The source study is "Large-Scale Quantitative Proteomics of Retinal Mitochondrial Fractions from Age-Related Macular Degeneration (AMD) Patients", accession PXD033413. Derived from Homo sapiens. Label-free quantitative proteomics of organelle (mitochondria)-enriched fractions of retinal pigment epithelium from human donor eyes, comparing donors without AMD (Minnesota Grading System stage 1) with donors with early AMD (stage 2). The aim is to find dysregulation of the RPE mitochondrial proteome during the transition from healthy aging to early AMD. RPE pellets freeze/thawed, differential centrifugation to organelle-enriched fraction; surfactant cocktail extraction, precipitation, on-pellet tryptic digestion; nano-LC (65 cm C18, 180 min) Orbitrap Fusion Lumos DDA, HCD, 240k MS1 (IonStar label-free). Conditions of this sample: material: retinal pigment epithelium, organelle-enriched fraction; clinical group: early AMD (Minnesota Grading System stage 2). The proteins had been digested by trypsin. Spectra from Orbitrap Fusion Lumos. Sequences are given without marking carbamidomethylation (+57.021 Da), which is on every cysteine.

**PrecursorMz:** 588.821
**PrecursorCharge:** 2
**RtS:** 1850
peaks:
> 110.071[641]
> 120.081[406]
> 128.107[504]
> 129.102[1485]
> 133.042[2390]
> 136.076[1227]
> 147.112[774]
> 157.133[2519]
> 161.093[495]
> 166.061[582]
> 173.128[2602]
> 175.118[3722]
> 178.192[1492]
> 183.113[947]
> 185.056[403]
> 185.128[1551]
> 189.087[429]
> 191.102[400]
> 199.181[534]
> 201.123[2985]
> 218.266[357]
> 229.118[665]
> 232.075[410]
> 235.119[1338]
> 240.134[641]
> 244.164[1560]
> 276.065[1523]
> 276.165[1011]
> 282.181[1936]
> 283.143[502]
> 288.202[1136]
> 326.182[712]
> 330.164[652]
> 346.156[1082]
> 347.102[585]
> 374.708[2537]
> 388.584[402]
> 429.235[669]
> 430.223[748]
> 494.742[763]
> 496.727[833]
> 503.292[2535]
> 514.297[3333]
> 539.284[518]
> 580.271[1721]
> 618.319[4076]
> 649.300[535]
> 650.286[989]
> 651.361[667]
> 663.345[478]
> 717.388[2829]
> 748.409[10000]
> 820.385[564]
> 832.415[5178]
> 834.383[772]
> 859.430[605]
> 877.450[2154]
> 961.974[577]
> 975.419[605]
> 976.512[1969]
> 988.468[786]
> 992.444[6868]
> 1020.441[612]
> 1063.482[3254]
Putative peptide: VTVEPHPELR 99%
Modifications: none
Chemical formula: C52H85N15O16
Calculated monoisotopic mass: 1175.6299 Da
Share of listed intensity explained: 39%
Backbone bonds with an ion: 8 of 9
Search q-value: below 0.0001
Taxon: Homo sapiens
Residues whose order the peaks leave open: P7-E8
Fragment annotation:
  748.41 y6+
  175.12 y1+
  514.30 y4+
  201.12 b2+
  173.13 a2+
  374.71 y6++
  877.45 y7+
  976.51 y8+
  282.18 b3-H2O+
  288.20 y2+
  183.11 b2-H2O+
  430.22 y7-H2O++
  326.18 y5++
  429.24 b4+
  651.36 y5+
  330.16 internal TVE
  110.07 imm H
  539.28 y9++
  663.35 b6+
Looks chimeric with: LACDVDQVTR (2+, m/z 588.79): b2+ 185.13, y2+ 276.17, y4+ 503.29, y5+ 618.32, y6+ 717.39, y7+ 832.42, y8+ 992.44, y9+ 1063.48